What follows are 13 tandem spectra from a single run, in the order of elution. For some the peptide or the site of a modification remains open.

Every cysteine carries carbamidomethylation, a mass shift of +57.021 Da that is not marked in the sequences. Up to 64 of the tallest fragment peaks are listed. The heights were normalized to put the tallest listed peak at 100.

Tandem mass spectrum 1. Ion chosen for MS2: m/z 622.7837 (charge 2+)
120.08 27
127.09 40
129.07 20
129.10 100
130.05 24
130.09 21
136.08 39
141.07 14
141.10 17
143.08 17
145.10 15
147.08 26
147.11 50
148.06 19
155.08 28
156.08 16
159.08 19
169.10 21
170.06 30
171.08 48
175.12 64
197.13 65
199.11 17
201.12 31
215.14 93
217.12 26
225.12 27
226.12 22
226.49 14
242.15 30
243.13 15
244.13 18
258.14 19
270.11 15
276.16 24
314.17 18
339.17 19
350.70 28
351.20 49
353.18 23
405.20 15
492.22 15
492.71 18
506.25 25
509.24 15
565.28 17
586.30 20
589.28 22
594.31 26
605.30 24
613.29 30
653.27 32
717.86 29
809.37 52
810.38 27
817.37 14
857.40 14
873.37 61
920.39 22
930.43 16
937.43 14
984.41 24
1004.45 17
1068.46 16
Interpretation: ELQGYM[+15.9949]TEEK isolated at M+1
P(correct): 99%
Peak assignments:
* 147.11 = y1
* 276.16 = y2
* 405.20 = y3
* 506.25 = y4
* 653.27 = y5
* 873.37 = y7
* 243.13 = b2
* 129.10 = y1-H2O
* 130.09 = y1-NH3
* 258.14 = y2-H2O
* 589.28 = y5-CH4SO
* 809.37 = y7-CH4SO
* 492.22 = y8-H2O++
* 492.71 = y8-NH3++
* 225.12 = b2-H2O
* 353.18 = b3-H2O
* 215.14 = a2
* 136.08 = immonium Y

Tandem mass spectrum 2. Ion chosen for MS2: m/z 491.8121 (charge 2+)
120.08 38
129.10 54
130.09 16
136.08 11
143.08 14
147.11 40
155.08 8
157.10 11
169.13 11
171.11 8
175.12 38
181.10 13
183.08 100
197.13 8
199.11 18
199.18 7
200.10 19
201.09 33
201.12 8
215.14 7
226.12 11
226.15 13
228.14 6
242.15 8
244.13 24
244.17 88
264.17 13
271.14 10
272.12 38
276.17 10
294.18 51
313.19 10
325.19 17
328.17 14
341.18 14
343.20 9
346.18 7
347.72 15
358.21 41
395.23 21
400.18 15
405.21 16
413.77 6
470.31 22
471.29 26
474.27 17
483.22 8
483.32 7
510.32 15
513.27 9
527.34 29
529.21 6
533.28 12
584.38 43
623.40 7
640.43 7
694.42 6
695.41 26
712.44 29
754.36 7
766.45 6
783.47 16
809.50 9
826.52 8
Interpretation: [+43.0058]-LSVIPVRR
P(correct): 85%
Other contenders: other (confidence 15%)
Peak assignments:
* 175.12 = y1
* 527.34 = y4
* 264.17 = y4++
* 640.43 = y5
* 826.52 = y7
* 413.77 = y7++
* 157.10 = b1
* 244.13 = b2
* 343.20 = b3
* 510.32 = y4-NH3
* 623.40 = y5-NH3
* 809.50 = y7-NH3
* 226.12 = b2-H2O
* 325.19 = b3-H2O
* 129.10 = a1

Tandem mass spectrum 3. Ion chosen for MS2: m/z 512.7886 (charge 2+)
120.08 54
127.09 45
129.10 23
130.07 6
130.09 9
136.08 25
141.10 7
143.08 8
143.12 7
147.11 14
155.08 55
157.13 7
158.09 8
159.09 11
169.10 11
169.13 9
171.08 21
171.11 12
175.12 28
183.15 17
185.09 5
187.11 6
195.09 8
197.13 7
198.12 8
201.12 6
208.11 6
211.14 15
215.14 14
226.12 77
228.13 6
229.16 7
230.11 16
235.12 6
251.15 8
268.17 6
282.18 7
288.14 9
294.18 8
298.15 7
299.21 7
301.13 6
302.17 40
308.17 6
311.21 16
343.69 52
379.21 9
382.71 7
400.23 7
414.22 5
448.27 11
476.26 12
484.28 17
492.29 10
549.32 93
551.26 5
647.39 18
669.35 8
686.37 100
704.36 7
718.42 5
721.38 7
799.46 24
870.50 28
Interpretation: GPALHGLFGR
P(correct): 99%
Peak assignments:
* 175.12 = y1
* 379.21 = y3
* 492.29 = y4
* 549.32 = y5
* 686.37 = y6
* 343.69 = y6++
* 799.46 = y7
* 400.23 = y7++
* 870.50 = y8
* 484.28 = y9++
* 155.08 = b2
* 226.12 = b3
* 476.26 = b5
* 158.09 = y1-NH3
* 669.35 = y6-NH3
* 208.11 = b3-H2O
* 127.09 = a2
* 198.12 = a3
* 448.27 = a5
* 141.10 = int. PA-CO
* 143.12 = int. GL-CO
* 169.10 = int. PA
* 171.11 = int. GL
* 195.09 = int. HG
* 251.15 = int. LH
* 282.18 = int. PAL
* 308.17 = int. LHG
* 120.08 = immonium F

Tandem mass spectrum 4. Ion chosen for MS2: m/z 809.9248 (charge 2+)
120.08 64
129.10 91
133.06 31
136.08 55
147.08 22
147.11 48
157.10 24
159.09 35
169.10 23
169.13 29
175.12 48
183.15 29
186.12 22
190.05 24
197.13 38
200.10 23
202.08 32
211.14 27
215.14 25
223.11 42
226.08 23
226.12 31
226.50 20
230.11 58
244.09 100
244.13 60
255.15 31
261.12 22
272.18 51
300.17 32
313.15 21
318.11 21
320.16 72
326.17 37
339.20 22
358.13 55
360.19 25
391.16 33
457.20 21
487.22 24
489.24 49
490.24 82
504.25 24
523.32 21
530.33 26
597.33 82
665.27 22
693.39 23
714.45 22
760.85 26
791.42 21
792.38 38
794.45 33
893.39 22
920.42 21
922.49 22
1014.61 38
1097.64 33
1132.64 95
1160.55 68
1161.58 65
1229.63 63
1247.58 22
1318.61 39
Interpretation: DQNVM[+15.9949]ATQAIANVVK isolated at M+1
P(correct): 80%
Other contenders: other (confidence 20%)
Peak assignments:
* 147.11 = y1
* 530.33 = y5
* 714.45 = y7
* 1014.61 = y10
* 244.09 = b2
* 358.13 = b3
* 457.20 = b4
* 129.10 = y1-H2O
* 1097.64 = y11-CH4SO
* 226.08 = b2-H2O

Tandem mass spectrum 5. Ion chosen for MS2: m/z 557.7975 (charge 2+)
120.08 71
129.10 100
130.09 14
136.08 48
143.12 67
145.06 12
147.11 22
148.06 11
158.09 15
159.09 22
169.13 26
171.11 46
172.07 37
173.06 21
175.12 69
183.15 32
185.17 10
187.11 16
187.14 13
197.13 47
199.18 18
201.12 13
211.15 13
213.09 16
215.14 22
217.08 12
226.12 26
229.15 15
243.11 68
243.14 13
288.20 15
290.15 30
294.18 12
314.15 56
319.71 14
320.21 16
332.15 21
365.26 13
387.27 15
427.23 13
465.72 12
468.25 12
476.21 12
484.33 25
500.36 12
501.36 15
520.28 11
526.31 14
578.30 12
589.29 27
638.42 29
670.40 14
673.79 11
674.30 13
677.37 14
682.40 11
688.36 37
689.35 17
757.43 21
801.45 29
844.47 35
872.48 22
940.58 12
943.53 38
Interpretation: [+43.0058]-GAAAIVLADDR
P(correct): 90%
Peak assignments:
* 175.12 = y1
* 290.15 = y2
* 476.21 = y4
* 589.29 = y5
* 688.36 = y6
* 801.45 = y7
* 872.48 = y8
* 172.07 = b2
* 243.11 = b3
* 314.15 = b4
* 427.23 = b5
* 158.09 = y1-NH3

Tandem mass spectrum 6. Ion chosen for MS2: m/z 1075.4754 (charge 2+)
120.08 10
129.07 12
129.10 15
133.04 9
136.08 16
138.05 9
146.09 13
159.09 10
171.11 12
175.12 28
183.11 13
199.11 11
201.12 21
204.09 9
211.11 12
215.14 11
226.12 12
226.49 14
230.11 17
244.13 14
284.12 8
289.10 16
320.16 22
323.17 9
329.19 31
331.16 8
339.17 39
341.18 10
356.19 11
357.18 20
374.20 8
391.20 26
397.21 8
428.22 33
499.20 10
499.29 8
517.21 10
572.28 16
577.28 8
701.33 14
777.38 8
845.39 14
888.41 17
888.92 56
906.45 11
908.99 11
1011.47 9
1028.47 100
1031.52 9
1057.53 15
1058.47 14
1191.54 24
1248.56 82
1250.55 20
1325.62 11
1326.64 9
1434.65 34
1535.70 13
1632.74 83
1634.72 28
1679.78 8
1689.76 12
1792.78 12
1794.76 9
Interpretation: EVQCPTWGYPTEEAYYR isolated at M+1
P(correct): 99%
Peak assignments:
* 175.12 = y1
* 572.28 = y4
* 701.33 = y5
* 1028.47 = y8
* 1191.54 = y9
* 1248.56 = y10
* 1434.65 = y11
* 1535.70 = y12
* 1632.74 = y13
* 1792.78 = y14
* 357.18 = b3
* 517.21 = b4
* 211.11 = b2-H2O
* 339.17 = b3-H2O
* 499.20 = b4-H2O
* 1794.76 = b15-NH3
* 201.12 = a2
* 171.11 = int. PT-CO
* 199.11 = int. PT
* 289.10 = int. QC
* 133.04 = immonium C(cam)
* 136.08 = immonium Y
* 159.09 = immonium W

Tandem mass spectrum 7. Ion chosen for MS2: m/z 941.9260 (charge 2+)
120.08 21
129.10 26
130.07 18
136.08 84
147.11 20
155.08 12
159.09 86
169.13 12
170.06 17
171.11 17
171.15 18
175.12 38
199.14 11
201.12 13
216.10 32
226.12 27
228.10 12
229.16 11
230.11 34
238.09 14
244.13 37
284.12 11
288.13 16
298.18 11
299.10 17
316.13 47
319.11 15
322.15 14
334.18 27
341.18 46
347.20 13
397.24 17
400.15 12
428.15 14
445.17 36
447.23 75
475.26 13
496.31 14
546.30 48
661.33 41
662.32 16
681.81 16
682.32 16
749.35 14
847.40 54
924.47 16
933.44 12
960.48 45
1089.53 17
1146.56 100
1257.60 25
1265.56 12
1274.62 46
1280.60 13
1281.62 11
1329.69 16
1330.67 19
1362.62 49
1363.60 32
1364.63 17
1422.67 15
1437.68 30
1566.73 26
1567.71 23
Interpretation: WEEYQGELWDAQTAR isolated at M+1
P(correct): 99%
Peak assignments:
* 175.12 = y1
* 347.20 = y3
* 475.26 = y4
* 546.30 = y5
* 661.33 = y6
* 847.40 = y7
* 960.48 = y8
* 1089.53 = y9
* 1146.56 = y10
* 1274.62 = y11
* 1437.68 = y12
* 1566.73 = y13
* 316.13 = b2
* 445.17 = b3
* 1257.60 = y11-NH3
* 288.13 = a2
* 230.11 = int. QT
* 136.08 = immonium Y
* 159.09 = immonium W

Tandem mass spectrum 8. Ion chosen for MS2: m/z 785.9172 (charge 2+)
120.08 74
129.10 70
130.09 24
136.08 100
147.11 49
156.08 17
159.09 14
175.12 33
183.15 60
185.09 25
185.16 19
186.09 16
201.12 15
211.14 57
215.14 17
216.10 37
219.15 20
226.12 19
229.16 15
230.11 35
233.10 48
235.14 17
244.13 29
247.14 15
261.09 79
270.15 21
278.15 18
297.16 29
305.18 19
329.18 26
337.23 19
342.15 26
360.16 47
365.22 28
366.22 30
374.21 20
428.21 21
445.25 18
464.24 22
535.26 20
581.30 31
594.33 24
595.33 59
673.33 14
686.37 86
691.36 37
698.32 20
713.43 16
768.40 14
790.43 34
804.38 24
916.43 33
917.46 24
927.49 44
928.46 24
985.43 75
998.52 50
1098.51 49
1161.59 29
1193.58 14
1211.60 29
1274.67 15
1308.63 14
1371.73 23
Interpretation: [+43.0058]-GVPLYAHVSDLAGTK
P(correct): 85%
Other contenders: other (confidence 15%)
Peak assignments:
* 147.11 = y1
* 305.18 = y3
* 691.36 = y7
* 790.43 = y8
* 927.49 = y9
* 998.52 = y10
* 1161.59 = y11
* 581.30 = y11++
* 1274.67 = y12
* 1371.73 = y13
* 686.37 = y13++
* 297.16 = b3
* 129.10 = y1-H2O
* 130.09 = y1-NH3
* 230.11 = int. AGT
* 374.21 = int. PLY
* 445.25 = int. PLYA
* 136.08 = immonium Y

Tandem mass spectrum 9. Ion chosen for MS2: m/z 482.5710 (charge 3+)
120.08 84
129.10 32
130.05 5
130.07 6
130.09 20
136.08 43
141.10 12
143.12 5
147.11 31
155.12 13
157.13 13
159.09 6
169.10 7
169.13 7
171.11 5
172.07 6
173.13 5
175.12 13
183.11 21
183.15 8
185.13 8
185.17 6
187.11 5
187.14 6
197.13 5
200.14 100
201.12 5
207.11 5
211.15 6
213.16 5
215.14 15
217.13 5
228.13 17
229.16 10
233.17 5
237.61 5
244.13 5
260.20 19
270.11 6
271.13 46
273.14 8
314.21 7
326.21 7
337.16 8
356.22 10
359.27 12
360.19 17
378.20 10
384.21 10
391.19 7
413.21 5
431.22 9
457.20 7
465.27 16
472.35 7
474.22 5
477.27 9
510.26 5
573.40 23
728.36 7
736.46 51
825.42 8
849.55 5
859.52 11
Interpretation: [+43.0058]-HGVHFPAFSFEK
P(correct): 55%
Other contenders: other (confidence 45%)
Peak assignments:
* 147.11 = y1
* 510.26 = y4
* 728.36 = y6
* 825.42 = y7
* 413.21 = y7++
* 337.16 = b3
* 474.22 = b4
* 237.61 = b4++
* 129.10 = y1-H2O
* 130.09 = y1-NH3
* 120.08 = immonium F

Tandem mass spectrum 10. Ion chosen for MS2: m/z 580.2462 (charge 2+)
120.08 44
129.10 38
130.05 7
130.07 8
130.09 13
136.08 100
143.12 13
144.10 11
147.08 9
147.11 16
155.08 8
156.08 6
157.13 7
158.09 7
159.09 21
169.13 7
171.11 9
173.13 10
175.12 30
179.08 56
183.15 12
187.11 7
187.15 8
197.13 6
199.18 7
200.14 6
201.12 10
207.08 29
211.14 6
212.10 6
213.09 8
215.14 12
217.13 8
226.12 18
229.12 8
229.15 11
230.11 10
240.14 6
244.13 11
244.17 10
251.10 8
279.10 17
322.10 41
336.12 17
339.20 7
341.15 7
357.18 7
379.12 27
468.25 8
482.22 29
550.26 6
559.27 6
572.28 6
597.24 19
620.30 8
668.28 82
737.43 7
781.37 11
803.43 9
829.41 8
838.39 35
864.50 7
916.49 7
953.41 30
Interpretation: [+43.0058]-YDGIADCFR
P(correct): 90%
Peak assignments:
* 175.12 = y1
* 482.22 = y3
* 597.24 = y4
* 668.28 = y5
* 781.37 = y6
* 838.39 = y7
* 953.41 = y8
* 207.08 = b1
* 322.10 = b2
* 379.12 = b3
* 158.09 = y1-NH3
* 179.08 = a1
* 143.12 = int. GI-CO
* 171.11 = int. GI
* 357.18 = int. DGIA
* 120.08 = immonium F
* 136.08 = immonium Y

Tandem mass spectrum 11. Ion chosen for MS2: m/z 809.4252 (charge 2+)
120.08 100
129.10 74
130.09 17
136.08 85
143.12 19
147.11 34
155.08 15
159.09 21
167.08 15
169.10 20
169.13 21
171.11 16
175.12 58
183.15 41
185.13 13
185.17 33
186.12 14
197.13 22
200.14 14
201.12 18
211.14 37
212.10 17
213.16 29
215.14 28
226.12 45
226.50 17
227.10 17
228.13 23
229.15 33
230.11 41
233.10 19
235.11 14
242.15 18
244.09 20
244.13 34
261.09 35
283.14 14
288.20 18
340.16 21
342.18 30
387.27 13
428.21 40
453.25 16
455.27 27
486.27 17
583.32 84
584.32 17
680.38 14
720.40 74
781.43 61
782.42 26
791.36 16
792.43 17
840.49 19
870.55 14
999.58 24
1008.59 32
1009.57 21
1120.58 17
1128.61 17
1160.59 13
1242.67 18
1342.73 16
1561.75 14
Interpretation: MELNEEEQILVIR isolated at M+2
P(correct): 90%
Peak assignments:
* 175.12 = y1
* 288.20 = y2
* 387.27 = y3
* 870.55 = y7
* 999.58 = y8
* 1128.61 = y9
* 1242.67 = y10
* 261.09 = b2
* 233.10 = a2

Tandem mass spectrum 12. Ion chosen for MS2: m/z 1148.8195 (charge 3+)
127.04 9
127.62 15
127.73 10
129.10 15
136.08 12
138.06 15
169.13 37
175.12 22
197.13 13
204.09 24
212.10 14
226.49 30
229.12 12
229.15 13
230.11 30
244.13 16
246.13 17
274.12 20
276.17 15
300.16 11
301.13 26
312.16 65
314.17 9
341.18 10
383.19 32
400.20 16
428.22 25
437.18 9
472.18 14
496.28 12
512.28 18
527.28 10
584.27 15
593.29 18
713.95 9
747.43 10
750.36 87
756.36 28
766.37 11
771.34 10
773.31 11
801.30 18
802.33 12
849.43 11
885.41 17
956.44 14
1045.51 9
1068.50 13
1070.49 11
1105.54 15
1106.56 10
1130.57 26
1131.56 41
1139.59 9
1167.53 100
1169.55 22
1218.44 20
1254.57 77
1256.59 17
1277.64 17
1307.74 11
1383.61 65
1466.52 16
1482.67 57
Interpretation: CIYCGFCQESCPVDAIVESPNAEYSTETR isolated at M+2
P(correct): 99%
Peak assignments:
* 175.12 = y1
* 276.17 = y2
* 593.29 = y5
* 756.36 = y6
* 885.41 = y7
* 956.44 = y8
* 1070.49 = y9
* 1167.53 = y10
* 584.27 = y10++
* 1254.57 = y11
* 1383.61 = y12
* 1482.67 = y13
* 274.12 = b2
* 437.18 = b3
* 801.30 = b6
* 1218.44 = b9
* 246.13 = a2
* 773.31 = a6
* 300.16 = int. DAI
* 312.16 = int. PVD
* 383.19 = int. PVDA
* 472.18 = int. CPVD
* 496.28 = int. PVDAI
* 136.08 = immonium Y

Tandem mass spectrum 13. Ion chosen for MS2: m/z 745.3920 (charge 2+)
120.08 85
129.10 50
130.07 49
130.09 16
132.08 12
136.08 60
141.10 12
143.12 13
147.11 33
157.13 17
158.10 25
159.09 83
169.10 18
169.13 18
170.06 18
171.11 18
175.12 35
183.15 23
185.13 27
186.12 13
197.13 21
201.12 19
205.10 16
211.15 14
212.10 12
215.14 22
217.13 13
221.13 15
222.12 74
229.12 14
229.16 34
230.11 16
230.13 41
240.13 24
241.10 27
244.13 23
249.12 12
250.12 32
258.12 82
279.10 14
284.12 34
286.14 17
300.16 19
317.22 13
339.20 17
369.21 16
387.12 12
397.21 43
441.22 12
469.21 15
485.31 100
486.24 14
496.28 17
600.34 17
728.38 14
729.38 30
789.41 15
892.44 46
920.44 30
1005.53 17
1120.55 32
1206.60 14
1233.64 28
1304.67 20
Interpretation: IAVDAVMSVADLER isolated at M+1
P(correct): 35%
Other contenders: other (confidence 65%)
Peak assignments:
* 175.12 = y1
* 789.41 = y7
* 920.44 = y8
* 1304.67 = y12
* 185.13 = b2
* 157.13 = a2

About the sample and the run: This one is from Sporothrix sp. The proteins were cleaved with trypsin. Instrument used: Orbitrap Exploris 480. Fragmentation used: HCD.